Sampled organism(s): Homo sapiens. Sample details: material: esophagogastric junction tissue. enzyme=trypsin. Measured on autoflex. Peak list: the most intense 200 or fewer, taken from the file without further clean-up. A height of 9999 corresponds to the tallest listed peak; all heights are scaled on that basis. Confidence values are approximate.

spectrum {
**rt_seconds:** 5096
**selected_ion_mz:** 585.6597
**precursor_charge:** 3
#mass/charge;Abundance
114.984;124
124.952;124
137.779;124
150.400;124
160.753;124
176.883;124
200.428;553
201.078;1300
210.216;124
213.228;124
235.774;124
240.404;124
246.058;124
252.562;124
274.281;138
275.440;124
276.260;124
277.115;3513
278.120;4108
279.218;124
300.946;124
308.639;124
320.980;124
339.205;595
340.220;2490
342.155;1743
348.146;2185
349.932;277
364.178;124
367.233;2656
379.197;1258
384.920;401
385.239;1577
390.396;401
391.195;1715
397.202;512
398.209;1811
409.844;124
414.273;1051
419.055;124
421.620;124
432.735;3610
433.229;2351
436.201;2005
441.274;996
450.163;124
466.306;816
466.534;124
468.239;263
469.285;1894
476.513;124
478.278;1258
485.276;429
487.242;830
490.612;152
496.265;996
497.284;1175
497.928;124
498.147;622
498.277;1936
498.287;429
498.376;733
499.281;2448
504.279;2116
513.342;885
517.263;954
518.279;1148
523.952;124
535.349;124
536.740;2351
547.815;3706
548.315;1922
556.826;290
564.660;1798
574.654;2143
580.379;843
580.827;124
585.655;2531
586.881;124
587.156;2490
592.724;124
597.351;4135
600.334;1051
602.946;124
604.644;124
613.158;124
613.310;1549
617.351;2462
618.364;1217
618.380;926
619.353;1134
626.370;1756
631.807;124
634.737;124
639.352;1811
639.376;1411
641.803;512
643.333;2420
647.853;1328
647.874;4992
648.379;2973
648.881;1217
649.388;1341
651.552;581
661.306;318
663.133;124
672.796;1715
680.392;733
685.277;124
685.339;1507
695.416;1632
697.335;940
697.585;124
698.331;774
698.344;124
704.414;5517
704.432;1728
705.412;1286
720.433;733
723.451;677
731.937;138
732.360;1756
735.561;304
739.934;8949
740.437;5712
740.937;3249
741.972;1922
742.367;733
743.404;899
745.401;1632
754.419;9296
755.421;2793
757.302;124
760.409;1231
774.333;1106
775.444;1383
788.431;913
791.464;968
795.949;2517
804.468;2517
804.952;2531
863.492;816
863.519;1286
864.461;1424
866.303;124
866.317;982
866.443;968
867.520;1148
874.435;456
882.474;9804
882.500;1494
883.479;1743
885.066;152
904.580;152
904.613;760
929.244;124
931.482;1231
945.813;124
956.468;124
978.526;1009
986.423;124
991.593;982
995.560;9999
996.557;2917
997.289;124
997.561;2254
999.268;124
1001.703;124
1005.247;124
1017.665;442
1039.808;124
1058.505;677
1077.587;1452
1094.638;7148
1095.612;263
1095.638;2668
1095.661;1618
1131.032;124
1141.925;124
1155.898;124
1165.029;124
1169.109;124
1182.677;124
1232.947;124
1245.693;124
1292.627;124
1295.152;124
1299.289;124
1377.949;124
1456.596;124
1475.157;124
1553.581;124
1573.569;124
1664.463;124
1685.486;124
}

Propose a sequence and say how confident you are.
FEALTVVIQHLLSER - 0.99

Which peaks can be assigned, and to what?
ion	m/z
b2	277.115
y3	391.195
y7-H2O 2+	432.735
y7-NH3 2+	433.229
int VIQH	478.278
y4-NH3	487.242
y8 2+	498.277
y4	504.279
y9 2+	547.815
y9 2+ 13C	548.315
y10 2+	597.351
y5-NH3	600.334
y5	617.351
b11 2+	626.370
y11-NH3 2+	639.376
b6-H2O	643.333
y11 2+	647.874
y11 2+ 13C	648.379
y11 2+ 13C2	648.881
y11 2+ 13C3	649.388
y12-H2O 2+	695.416
y12 2+	704.414
y13 2+	739.934
y13 2+ 13C	740.437
y13 2+ 13C2	740.937
y6	754.419
y6 13C	755.421
b7	760.409
y14-NH3 2+	795.949
y14 2+	804.468
y7-H2O	864.461
y7	882.474
y7 13C	883.479
y8-NH3	978.526
y8	995.560
y8 13C	996.557
y8 13C2	997.561
y9-NH3	1077.587
y9	1094.638
y9 13C	1095.638

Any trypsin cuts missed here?
No missed sites.